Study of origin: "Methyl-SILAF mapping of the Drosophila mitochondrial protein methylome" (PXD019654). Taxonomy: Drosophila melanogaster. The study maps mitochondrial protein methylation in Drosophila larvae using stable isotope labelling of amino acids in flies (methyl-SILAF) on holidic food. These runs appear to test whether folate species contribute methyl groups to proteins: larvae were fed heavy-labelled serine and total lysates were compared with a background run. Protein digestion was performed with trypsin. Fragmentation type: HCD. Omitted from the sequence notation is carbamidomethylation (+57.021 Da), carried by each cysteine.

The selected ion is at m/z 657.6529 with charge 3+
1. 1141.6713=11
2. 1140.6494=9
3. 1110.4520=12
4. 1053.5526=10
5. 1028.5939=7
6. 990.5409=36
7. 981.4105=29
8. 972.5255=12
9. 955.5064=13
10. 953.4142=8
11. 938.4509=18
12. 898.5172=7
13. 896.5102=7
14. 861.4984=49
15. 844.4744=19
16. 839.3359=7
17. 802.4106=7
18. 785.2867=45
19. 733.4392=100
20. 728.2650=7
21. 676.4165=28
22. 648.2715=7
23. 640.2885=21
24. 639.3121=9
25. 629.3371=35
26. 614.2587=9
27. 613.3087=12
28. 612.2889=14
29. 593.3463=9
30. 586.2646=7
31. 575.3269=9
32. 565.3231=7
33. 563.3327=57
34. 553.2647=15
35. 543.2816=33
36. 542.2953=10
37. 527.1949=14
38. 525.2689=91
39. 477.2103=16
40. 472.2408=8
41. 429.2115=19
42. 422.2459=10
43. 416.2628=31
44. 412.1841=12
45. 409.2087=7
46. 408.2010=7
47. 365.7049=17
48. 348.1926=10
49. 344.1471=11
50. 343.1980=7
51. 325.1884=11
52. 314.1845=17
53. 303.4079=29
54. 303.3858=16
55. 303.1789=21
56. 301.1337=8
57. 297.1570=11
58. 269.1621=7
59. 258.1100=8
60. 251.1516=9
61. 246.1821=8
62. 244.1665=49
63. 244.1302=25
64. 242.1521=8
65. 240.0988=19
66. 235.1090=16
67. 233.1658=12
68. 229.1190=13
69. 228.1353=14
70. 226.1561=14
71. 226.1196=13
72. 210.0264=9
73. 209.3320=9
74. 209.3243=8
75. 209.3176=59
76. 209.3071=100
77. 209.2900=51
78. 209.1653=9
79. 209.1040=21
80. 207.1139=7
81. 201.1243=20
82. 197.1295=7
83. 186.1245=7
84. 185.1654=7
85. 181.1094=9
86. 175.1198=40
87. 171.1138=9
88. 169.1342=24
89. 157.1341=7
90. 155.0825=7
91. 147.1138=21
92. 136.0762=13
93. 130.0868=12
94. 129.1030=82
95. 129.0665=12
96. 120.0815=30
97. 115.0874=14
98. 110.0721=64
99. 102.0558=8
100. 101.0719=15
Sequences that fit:
#1 GNVHCCGPVEQGLFLQR, 99%
Precursor error: +6.0 ppm | Intensity explained: 32% | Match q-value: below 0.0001 | Protein's organism: Drosophila melanogaster | Measured neutral mass: 1969.937 Da | Residues whose order the peaks leave open: G1-H4, P8-V9
Matched peaks: 175.1198 = y1, 303.1789 = y2, 416.2628 = y3, 563.3327 = y4, 676.4165 = y5, 733.4392 = y6, 861.4984 = y7, 990.5409 = y8, 408.2010 = b4, 728.2650 = b6, 785.2867 = b7, 981.4105 = b9, 1110.4520 = b10, 648.2715 = b12²⁺, 844.4744 = y7-NH3, 972.5255 = y8-H2O, 953.4142 = a9, 101.0719 = imm(Q), 102.0558 = imm(E), 110.0721 = imm(H), 120.0815 = imm(F)